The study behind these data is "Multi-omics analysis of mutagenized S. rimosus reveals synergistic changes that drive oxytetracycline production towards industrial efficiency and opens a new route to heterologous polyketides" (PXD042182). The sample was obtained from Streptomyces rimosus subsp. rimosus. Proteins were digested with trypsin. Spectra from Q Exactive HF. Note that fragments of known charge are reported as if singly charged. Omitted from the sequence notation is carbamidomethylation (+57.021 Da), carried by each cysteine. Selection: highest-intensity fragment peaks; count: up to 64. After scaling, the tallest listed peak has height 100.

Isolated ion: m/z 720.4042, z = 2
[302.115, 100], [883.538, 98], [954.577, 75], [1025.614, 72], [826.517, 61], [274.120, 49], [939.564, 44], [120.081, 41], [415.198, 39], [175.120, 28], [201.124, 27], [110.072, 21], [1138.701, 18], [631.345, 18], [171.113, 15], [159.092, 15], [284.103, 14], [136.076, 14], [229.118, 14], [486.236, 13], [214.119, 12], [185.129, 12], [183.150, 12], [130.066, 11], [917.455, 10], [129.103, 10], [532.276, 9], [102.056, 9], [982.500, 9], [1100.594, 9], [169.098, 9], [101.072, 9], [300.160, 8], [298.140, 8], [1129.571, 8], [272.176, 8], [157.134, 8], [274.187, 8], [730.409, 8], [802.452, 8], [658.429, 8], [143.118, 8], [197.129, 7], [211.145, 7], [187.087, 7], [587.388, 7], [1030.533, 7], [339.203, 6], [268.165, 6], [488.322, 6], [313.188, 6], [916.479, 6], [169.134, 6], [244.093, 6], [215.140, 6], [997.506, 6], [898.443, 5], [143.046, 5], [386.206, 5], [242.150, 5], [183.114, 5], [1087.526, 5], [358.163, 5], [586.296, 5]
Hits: {"DWLAAGPAAVVLTR": "high"}
Mods: none; Chemical formula: C66H106N18O18; Calculated mass: 1438.7932 Da; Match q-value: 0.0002; Source protein: 2-dehydro-3-deoxygluconokinase (kdgK4, A0ABY3ZB61); Species: Streptomyces rimosus; Precursor neutral mass: 1438.794 Da; Order taken from the database: D1-W2, P7-A8, V11-T13
Annotated peaks:
[302.115, 100] (b2), [883.538, 98] (y9), [954.577, 75] (y10), [1025.614, 72] (y11), [826.517, 61] (y8), [274.120, 49] (a2), [939.564, 44] (none), [120.081, 41] (none), [415.198, 39] (b3), [175.120, 28] (y1), [201.124, 27] (none), [110.072, 21] (none), [1138.701, 18] (y12), [631.345, 18] (none), [171.113, 15] (internal AV), [159.092, 15] (W immonium), [284.103, 14] (b2-18), [136.076, 14] (none), [229.118, 14] (none), [486.236, 13] (b4), [214.119, 12] (none), [185.129, 12] (internal LA), [183.150, 12] (none), [130.066, 11] (none), [917.455, 10] (none), [129.103, 10] (none), [532.276, 9] (none), [102.056, 9] (none), [982.500, 9] (none), [1100.594, 9] (none), [169.098, 9] (internal PA), [101.072, 9] (none), [300.160, 8] (none), [298.140, 8] (none), [1129.571, 8] (none), [272.176, 8] (none), [157.134, 8] (internal LA-28), [274.187, 8] (none), [730.409, 8] (none), [802.452, 8] (none), [658.429, 8] (y6), [143.118, 8] (internal AV-28), [197.129, 7] (internal LT-18), [211.145, 7] (none), [187.087, 7] (none), [587.388, 7] (y5), [1030.533, 7] (none), [339.203, 6] (internal PAAV), [268.165, 6] (none), [488.322, 6] (y4), [313.188, 6] (internal LAAG), [916.479, 6] (none), [169.134, 6] (none), [244.093, 6] (none), [215.140, 6] (internal LT), [997.506, 6] (none), [898.443, 5] (none), [143.046, 5] (none), [386.206, 5] (none), [242.150, 5] (internal AAV), [183.114, 5] (none), [1087.526, 5] (none), [358.163, 5] (none), [586.296, 5] (none)